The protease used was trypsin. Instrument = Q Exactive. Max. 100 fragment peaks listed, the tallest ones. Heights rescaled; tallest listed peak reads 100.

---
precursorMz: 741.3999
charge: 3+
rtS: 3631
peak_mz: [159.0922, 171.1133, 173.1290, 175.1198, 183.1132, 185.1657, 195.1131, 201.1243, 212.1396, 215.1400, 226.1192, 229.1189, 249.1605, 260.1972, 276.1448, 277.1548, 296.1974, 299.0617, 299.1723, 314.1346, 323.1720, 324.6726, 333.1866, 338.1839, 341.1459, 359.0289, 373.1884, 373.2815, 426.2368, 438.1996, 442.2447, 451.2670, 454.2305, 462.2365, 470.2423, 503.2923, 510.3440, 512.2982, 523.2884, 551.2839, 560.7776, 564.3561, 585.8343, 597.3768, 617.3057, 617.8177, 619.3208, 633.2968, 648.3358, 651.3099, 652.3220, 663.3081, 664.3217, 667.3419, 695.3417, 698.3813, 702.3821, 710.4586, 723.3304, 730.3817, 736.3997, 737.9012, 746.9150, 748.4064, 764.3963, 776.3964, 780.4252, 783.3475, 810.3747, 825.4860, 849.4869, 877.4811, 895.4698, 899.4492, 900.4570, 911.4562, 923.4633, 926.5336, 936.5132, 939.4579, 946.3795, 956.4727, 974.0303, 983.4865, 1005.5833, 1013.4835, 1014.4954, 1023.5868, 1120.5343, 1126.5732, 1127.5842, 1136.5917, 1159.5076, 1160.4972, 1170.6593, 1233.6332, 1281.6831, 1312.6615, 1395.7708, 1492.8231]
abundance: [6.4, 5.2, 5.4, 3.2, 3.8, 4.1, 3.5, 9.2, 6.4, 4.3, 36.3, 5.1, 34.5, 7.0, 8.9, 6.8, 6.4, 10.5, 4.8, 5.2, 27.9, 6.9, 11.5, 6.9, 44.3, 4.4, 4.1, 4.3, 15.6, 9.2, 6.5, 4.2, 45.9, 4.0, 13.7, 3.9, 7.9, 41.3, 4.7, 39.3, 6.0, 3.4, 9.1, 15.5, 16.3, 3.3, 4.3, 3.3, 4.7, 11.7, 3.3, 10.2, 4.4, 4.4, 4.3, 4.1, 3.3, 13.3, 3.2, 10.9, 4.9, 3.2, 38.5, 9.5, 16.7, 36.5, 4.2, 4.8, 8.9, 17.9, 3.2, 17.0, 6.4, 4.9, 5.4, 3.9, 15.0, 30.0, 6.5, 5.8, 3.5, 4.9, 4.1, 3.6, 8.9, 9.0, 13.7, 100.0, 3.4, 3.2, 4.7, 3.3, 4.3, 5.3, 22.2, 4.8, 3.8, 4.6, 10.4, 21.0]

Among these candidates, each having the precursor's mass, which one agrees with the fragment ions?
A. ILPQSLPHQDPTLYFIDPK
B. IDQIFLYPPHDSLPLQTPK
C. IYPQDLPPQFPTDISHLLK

Answer C: IYPQDLPPQFPTDISHLLK.

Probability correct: 99%
Matched peaks: 1023.59 y9, 454.23 internal PQDL, 341.15 internal PQD, 512.30 y9^2+, 551.28 internal PQDLP, 746.92 y13^2+, 249.16 a2, 926.53 y8, 323.17 internal PPQ, 1170.66 y10, 1492.82 y13, 825.49 y7, 597.38 y5, 470.24 internal PPQF, 710.46 y6, 651.31 internal PTDISH, 730.38 b6, 1395.77 y12, 585.83 y10^2+, 1005.58 y9-18, 510.34 y4, 260.20 y2, 338.18 internal ISH, 277.15 b2, 314.13 internal PTD, 648.34 internal PQDLPP, 373.28 y3, 451.27 internal ISHL, 698.38 y12^2+, 373.19 internal PQF, 503.29 y9-18^2+, 1281.68 y11-17, 702.38 a6, 737.90 y13-18^2+